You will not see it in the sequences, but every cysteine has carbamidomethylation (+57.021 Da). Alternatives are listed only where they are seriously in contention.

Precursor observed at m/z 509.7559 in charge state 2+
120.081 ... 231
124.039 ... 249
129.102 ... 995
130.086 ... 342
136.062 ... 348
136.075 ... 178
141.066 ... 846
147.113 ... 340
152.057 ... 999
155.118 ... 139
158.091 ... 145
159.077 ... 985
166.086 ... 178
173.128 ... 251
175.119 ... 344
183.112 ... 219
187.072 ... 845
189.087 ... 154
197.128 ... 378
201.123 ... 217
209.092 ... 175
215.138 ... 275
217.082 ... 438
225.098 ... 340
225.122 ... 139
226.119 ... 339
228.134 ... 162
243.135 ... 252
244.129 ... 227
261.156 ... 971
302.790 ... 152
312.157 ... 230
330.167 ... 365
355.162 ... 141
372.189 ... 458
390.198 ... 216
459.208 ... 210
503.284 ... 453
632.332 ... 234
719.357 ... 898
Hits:
1) GEISELENK (confidence 99%)
Modifications: none
Monoisotopic mass: 1017.4979 Da
Error: -0.6 ppm
Protein's organism: Proteus mirabilis
Neutral mass: 1017.497 Da
Residues whose order the peaks leave open: G1-E2, S4-E5
Assignments:
* 129.10 = y1-H2O
* 130.09 = y1-NH3
* 147.11 = y1
* 159.08 = a2
* 173.13 = IS-CO internal
* 183.11 = IS-H2O internal
* 187.07 = b2
* 189.09 = SE-CO internal
* 201.12 = IS internal
* 215.14 = EI-CO internal
* 217.08 = SE internal
* 225.12 = EI-H2O internal
* 243.14 = EI internal
* 244.13 = y2-NH3
* 261.16 = y2
* 312.16 = EIS-H2O internal
* 330.17 = EIS internal
* 372.19 = y3-H2O
* 390.20 = y3
* 459.21 = EISE internal
* 503.28 = y4
* 719.36 = y6

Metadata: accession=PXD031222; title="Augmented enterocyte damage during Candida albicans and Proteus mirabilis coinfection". The study's record names Candida albicans and Proteus mirabilis HI4320. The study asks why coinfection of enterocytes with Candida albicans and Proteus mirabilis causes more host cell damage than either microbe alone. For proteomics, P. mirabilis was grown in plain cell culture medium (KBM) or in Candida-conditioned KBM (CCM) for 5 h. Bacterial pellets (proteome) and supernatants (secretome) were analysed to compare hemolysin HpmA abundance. Sample details: strain: HI4320; medium: KBM cell culture medium; treatment: none (unconditioned medium); time: 5 h. The digestion used trypsin. MS used: Q Exactive HF.